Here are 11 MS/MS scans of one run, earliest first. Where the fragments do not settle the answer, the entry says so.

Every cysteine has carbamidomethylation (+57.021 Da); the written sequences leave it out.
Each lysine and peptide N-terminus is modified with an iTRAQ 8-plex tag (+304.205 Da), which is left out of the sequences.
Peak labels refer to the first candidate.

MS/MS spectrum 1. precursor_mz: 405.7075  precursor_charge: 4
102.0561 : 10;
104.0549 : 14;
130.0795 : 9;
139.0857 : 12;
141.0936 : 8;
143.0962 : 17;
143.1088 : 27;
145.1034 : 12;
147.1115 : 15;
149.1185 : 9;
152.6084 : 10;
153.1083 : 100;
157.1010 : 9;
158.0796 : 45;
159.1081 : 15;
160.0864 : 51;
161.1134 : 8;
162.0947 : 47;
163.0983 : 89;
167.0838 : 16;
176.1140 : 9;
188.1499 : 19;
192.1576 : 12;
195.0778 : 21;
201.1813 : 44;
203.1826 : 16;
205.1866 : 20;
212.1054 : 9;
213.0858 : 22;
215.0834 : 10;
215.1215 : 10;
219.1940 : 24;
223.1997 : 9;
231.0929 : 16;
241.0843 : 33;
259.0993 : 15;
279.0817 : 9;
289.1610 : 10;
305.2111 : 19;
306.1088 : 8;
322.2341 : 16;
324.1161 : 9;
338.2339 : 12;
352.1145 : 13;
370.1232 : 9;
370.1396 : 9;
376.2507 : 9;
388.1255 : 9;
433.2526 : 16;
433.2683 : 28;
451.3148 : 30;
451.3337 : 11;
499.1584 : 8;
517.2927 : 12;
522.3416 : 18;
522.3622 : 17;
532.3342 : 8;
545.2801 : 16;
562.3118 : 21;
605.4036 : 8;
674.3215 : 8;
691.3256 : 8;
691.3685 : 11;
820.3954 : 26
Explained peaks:
  451.3148 y1
  433.2683 b1
  820.3954 b4
  562.3118 b2
  305.2111 whole tag
  522.3622 y2
  545.2801 b2-NH3
  104.0549 immonium M
  102.0561 immonium E
  674.3215 b3-NH3
Possible sequences:
* QEEEMM(ox)AK (0.50)
* QEEEM(ox)MAK (0.35)
The peaks do not settle the modification site.
Taxon: Felis catus

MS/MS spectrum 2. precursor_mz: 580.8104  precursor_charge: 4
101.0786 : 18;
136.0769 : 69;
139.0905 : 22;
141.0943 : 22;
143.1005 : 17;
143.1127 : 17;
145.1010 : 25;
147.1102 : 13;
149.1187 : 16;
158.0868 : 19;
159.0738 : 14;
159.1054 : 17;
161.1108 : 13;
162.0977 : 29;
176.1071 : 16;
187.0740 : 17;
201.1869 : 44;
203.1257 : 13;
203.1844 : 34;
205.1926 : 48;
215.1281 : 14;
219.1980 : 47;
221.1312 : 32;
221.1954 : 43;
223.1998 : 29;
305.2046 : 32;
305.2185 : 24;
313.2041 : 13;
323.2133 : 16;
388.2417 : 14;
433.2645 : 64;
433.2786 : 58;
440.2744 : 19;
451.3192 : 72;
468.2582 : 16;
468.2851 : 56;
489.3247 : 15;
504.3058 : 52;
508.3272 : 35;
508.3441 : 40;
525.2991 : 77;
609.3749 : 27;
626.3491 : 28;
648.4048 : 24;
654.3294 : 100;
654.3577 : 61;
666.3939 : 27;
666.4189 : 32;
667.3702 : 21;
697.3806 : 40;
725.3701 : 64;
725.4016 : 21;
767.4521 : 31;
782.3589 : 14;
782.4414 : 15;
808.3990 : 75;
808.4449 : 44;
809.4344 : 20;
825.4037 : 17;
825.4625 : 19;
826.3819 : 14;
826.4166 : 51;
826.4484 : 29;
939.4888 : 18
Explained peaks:
  808.3990 b5-NH3
  451.3192 y1
  136.0769 immonium Y
  433.2645 b1
  504.3058 b2
  667.3702 b3
  939.4888 b6
Possible sequences:
* QAYTGNNSSQIQAAMK (0.90)
Precursor mass error: +1.0 ppm; Explained intensity: 18%; Backbone bonds with an ion: 5 of 15; Taxon: Felis catus

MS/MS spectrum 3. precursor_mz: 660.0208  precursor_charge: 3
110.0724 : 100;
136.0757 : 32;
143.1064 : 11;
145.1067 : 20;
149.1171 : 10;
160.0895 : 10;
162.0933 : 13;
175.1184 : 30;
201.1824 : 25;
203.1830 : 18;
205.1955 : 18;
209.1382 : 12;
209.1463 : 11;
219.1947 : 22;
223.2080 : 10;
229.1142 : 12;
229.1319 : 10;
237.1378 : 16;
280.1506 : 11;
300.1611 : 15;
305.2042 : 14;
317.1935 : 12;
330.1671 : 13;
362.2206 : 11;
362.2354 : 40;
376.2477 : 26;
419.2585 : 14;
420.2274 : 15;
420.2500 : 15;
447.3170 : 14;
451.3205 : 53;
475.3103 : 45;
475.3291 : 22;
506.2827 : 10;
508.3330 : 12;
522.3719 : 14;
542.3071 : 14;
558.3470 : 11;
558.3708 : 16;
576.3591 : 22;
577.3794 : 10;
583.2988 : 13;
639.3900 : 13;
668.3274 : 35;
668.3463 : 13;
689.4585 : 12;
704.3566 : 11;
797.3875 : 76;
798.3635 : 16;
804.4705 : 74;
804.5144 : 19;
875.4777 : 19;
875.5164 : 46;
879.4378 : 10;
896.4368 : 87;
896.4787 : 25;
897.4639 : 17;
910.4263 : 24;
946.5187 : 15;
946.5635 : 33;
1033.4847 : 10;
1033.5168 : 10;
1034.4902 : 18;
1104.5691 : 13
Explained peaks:
  110.0724 immonium H
  896.4368 y8
  797.3875 y7
  475.3103 b2
  362.2354 b1
  668.3274 y6
  136.0757 immonium Y
  175.1184 y1
  576.3591 b3
  300.1611 y3-NH3
  447.3170 a2
  317.1935 y3
  689.4585 b4
  558.3470 b3-H2O
  879.4378 y8-NH3
  1033.5168 y9
  229.1319 y2-NH3
Possible sequences:
* GITINAAHVEYSTAAR (0.99)
Precursor mass error: -9.1 ppm; Explained intensity: 40%; Backbone bonds with an ion: 10 of 15; Taxon: Felis catus

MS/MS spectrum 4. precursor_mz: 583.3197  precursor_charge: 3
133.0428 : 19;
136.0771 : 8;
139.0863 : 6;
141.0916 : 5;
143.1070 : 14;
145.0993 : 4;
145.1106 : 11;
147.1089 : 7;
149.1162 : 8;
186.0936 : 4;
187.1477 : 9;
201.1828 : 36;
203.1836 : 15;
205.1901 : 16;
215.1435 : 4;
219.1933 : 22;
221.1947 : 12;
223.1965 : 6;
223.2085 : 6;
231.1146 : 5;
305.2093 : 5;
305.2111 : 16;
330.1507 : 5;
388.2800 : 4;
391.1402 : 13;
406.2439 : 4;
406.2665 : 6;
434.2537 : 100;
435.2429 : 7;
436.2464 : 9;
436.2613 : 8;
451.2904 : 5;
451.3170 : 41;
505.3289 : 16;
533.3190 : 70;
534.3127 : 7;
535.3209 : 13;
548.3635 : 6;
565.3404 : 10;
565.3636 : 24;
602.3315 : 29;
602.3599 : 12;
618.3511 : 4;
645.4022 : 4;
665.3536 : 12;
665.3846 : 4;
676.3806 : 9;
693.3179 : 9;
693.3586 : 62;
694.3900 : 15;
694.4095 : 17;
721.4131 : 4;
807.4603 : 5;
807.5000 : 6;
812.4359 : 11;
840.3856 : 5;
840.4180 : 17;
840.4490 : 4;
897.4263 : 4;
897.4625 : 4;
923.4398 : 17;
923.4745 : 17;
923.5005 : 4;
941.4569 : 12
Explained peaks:
  434.2537 b1
  533.3190 b2
  693.3586 b3
  451.3170 y1
  565.3636 y2
  133.0428 immonium C(cam)
  923.4745 b5-H2O
  694.4095 y3
  840.4180 b4
  305.2111 whole tag
  505.3289 a2
  665.3536 a3
  941.4569 b5
  676.3806 y3-H2O
  406.2665 a1
  807.5000 y4
Possible sequences:
* EVCFTIENK (0.99)
Precursor mass error: -3.6 ppm; Explained intensity: 51%; Backbone bonds with an ion: 8 of 8; Taxon: Felis catus

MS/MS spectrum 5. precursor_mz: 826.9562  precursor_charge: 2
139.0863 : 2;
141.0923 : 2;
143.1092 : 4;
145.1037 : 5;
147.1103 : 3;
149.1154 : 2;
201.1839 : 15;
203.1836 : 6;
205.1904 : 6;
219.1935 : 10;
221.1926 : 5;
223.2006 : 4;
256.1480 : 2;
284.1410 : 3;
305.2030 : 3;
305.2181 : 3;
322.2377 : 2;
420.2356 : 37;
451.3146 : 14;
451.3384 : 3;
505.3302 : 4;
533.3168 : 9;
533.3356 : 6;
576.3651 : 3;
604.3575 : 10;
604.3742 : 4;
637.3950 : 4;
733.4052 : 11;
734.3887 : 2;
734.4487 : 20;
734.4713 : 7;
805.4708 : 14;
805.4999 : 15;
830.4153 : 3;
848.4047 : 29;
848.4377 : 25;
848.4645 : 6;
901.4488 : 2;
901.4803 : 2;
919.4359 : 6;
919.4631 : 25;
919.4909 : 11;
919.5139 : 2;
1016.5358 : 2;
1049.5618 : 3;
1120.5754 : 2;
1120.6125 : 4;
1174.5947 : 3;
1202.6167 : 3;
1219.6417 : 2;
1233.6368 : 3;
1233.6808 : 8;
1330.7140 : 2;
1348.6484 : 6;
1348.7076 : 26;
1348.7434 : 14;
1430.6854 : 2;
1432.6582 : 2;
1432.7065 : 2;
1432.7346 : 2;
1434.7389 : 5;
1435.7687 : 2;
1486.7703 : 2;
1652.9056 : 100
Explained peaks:
  1652.9056 parent
  420.2356 b1
  848.4377 b5
  919.4631 b6
  734.4487 y3
  805.4999 y4
  451.3146 y1
  733.4052 b4
  604.3575 b3
  533.3168 b2
  1233.6808 y8
  505.3302 a2
  1120.6125 y7
  637.3950 y2
  1202.6167 b8
  1049.5618 y6
  830.4153 b5-H2O
  576.3651 a3
  901.4488 b6-H2O
  1016.5358 b7
Possible sequences:
* DLAEDAPWK (0.99)
Precursor mass error: -3.2 ppm; Explained intensity: 55%; Backbone bonds with an ion: 8 of 8

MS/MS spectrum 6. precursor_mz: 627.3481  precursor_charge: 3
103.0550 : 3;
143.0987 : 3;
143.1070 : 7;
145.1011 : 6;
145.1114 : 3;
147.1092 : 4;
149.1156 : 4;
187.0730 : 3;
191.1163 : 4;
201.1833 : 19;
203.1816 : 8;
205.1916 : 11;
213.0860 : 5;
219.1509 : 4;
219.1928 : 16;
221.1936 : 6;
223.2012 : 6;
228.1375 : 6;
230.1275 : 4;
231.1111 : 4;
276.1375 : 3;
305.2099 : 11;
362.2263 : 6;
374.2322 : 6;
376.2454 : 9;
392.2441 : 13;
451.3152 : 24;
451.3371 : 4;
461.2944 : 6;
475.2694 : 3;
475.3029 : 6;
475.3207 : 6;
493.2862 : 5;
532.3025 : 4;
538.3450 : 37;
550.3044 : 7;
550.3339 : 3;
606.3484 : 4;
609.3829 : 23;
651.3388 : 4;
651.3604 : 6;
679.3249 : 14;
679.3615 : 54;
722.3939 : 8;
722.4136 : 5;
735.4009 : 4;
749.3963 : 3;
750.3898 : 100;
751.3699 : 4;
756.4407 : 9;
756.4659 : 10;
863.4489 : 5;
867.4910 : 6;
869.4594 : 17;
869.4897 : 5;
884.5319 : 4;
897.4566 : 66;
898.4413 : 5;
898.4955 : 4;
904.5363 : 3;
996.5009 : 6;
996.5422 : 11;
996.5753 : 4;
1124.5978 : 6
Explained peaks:
  750.3898 b5
  897.4566 b6
  679.3615 b4
  538.3450 y2
  451.3152 y1
  609.3829 y3
  869.4594 a6
  392.2441 b1
  305.2099 whole tag
  996.5422 b7
  756.4659 y4
  722.3939 a5
  550.3044 b3
  867.4910 y5-NH3
  651.3604 a4
  1124.5978 b8
  493.2862 b2
  532.3025 b3-H2O
  884.5319 y5
Possible sequences:
* STGEAFVQFASK (0.99)
Precursor mass error: -4.0 ppm; Explained intensity: 61%; Backbone bonds with an ion: 11 of 11; Taxon: Felis catus

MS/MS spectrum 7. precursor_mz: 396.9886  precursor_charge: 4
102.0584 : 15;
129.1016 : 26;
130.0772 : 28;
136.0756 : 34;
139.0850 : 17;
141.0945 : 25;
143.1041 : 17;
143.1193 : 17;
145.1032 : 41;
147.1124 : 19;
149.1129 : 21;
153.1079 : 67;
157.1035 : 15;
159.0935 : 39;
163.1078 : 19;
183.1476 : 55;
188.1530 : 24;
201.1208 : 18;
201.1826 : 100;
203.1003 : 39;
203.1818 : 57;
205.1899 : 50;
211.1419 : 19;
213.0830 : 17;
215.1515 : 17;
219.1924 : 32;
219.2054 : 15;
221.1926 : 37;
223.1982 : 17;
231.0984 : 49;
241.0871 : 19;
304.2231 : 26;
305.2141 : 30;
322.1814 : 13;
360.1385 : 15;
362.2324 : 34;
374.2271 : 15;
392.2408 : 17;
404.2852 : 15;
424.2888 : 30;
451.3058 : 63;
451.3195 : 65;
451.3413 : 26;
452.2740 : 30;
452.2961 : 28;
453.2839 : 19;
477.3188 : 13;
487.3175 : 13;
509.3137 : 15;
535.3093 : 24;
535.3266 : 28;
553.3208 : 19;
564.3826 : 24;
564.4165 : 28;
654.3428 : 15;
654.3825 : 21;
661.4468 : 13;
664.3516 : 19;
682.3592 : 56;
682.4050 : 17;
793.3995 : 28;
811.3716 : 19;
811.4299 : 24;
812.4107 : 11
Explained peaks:
  451.3195 y1
  682.3592 b3
  424.2888 a1
  452.2740 b1
  535.3266 b2-H2O
  452.2961 y5++
  793.3995 b4-H2O
  811.4299 b4
  654.3825 a3
  553.3208 b2
  664.3516 b3-H2O
  360.1385 internal TEE
  661.4468 y3
Possible sequences:
* FTEEIPLK (0.99)
Precursor mass error: -8.3 ppm; Explained intensity: 21%; Backbone bonds with an ion: 6 of 7; Taxon: Felis catus

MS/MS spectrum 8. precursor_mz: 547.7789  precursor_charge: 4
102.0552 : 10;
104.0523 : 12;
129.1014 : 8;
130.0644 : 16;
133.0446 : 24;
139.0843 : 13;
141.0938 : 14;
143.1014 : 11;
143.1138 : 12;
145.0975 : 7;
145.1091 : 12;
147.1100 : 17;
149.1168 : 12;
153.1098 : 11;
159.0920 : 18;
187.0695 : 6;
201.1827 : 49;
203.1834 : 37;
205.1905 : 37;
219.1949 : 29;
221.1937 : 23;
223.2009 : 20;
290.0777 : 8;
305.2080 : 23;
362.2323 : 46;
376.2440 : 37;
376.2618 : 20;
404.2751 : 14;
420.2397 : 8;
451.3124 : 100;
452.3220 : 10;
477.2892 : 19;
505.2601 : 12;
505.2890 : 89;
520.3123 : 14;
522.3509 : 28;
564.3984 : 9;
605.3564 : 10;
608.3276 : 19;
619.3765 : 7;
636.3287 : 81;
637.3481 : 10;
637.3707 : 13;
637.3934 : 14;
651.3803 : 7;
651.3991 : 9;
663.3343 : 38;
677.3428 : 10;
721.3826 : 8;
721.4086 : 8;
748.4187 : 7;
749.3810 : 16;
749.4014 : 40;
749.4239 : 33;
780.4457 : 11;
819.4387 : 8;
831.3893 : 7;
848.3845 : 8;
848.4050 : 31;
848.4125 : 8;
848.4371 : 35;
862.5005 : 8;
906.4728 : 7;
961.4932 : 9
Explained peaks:
  451.3124 y1
  362.2323 b1
  749.4014 y4-NH3
  663.3343 b3
  305.2080 whole tag
  159.0920 immonium W
  520.3123 a2
  637.3707 y3
  104.0523 immonium M
  102.0552 immonium E
  961.4932 b6
  848.4125 b5
  748.4187 y4-H2O
  831.3893 b5-NH3
  619.3765 y3-H2O
Possible sequences:
* GWDQGLLGMCEGEK (0.90)
Precursor mass error: -2.2 ppm; Explained intensity: 27%; Backbone bonds with an ion: 6 of 13; Taxon: Felis catus

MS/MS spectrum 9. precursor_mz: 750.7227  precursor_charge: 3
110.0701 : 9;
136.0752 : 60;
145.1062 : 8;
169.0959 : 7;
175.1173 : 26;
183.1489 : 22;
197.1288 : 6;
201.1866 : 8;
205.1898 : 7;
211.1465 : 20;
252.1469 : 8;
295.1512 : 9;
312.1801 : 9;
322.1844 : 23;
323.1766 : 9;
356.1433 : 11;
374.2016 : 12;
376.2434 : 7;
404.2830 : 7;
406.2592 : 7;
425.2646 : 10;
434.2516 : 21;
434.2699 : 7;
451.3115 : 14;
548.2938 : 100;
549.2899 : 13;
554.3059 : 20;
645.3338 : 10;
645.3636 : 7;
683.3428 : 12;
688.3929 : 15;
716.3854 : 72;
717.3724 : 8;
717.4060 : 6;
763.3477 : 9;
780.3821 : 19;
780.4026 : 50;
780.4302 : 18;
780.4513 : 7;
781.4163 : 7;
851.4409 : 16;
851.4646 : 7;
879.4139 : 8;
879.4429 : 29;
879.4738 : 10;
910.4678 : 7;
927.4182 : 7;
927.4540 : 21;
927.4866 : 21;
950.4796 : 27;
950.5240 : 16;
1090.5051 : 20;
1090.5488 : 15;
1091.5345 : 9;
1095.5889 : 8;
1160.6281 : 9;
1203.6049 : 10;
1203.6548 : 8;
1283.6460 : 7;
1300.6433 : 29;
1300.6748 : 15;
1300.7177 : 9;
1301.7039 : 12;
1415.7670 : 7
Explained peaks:
  548.2938 b2
  716.3854 b4
  136.0752 immonium Y
  780.4026 y6
  879.4429 b5
  950.4796 b6
  175.1173 y1
  434.2516 b1
  927.4540 y7
  554.3059 y4
  1300.6748 y10
  688.3929 a4
  1090.5488 y8
  683.3428 y5
  356.1433 internal PEE
  1203.6049 y9
  425.2646 y3
  110.0701 immonium H
  312.1801 y2
  295.1512 y2-NH3
  1160.6281 b8
  169.0959 internal PA
  645.3636 b3
  1283.6460 y10-NH3
  406.2592 a1
Possible sequences:
* ENPAYAPLYFPEELHR (0.99)
Precursor mass error: +1.7 ppm; Explained intensity: 56%; Backbone bonds with an ion: 15 of 15; Taxon: Felis catus

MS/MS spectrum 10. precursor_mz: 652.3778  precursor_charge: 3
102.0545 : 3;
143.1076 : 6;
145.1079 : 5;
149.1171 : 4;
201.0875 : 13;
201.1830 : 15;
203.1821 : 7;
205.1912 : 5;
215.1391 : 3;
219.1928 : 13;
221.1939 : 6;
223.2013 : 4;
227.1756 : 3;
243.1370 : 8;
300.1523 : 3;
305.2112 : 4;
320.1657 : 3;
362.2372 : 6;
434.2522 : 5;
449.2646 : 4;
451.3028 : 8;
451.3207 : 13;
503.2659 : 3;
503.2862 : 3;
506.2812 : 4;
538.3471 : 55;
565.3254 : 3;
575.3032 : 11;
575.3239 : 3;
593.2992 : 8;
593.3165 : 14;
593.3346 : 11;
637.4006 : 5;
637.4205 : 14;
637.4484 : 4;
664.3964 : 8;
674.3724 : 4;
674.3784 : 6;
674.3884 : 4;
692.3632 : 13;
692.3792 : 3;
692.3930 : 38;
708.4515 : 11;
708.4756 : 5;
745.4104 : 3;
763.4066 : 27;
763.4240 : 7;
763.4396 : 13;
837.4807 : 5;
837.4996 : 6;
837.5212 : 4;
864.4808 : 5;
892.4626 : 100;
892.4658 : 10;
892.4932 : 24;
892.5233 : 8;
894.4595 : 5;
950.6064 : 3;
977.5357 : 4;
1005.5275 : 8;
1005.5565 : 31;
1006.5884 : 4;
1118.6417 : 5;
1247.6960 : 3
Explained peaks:
  538.3471 y2
  692.3930 b5
  1005.5565 b8
  637.4205 y3
  593.3165 b4
  451.3207 y1
  575.3032 b4-H2O
  708.4515 y4
  892.4658 b7
  664.3964 a5
  763.4240 b6
  674.3784 b5-H2O
  362.2372 b1
  837.4996 y5
  1118.6417 b9
  305.2112 whole tag
  506.2812 b3
  449.2646 b2
  565.3254 a4
  1247.6960 b10
  745.4104 b6-H2O
  102.0545 immonium E
Possible sequences:
* GSGSVAELLEAVSK (0.99)
Precursor mass error: -4.1 ppm; Explained intensity: 40%; Backbone bonds with an ion: 13 of 13; Taxon: Felis catus

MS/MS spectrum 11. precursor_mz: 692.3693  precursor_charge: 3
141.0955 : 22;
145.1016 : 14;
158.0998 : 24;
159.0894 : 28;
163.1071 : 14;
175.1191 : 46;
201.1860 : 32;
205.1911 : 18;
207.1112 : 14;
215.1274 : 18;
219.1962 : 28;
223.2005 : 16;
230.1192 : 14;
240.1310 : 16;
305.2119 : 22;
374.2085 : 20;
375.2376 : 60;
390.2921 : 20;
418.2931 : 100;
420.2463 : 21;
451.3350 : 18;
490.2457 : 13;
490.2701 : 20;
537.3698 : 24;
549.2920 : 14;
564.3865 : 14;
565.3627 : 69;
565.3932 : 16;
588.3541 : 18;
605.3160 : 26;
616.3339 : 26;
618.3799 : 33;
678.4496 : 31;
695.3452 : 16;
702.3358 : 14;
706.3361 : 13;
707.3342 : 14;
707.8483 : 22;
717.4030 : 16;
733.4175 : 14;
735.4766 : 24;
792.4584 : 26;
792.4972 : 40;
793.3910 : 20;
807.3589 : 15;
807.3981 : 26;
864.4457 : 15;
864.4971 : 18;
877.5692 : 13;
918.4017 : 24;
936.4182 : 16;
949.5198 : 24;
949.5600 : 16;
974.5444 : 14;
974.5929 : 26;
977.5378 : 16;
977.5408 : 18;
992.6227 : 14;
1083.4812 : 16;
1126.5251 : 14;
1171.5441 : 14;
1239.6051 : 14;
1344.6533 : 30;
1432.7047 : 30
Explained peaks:
  418.2931 b1
  565.3627 b2
  375.2376 y3
  175.1191 y1
  792.4972 b5
  678.4496 b3
  974.5929 b7-H2O
  807.3981 y7
  537.3698 a2
  918.4017 y8-H2O
  735.4766 b4
  305.2119 whole tag
  490.2701 y4
  936.4182 y8
  1083.4812 y9
  992.6227 b7
  706.3361 y6
Possible sequences:
* LFIGGLSFETTDDSLR (0.99)
Precursor mass error: -1.4 ppm; Explained intensity: 39%; Backbone bonds with an ion: 12 of 15; Taxon: Felis catus

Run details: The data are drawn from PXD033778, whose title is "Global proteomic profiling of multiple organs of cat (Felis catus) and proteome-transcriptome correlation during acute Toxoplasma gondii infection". This one is from Felis catus. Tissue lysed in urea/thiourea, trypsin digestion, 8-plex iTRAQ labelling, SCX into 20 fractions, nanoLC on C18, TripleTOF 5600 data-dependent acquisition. Sample details: time: 7 days post-infection. Enzyme used for proteolysis: trypsin. Recorded on TripleTOF 5600.